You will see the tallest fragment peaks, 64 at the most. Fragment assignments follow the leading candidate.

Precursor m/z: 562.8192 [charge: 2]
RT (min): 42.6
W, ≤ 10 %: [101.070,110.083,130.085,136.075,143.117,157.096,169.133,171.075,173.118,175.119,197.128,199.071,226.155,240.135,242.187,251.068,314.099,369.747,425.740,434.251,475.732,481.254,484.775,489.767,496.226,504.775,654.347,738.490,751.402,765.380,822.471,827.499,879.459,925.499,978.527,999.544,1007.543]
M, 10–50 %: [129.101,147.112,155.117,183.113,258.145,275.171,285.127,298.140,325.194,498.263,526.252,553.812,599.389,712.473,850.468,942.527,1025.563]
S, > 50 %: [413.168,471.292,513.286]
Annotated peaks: no assignments
Suggested sequence: no confident match
Measured neutral mass: 1123.624 Da

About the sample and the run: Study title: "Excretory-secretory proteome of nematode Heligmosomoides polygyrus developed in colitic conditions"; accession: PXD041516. Source organism: Heligmosomoides polygyrus bakeri. Recorded for this sample: material: excretory-secretory products; time: L4 stage (6 days post infection). The peptides result from digestion with trypsin. The mass spectrometer used for acquisition was LTQ Orbitrap Elite.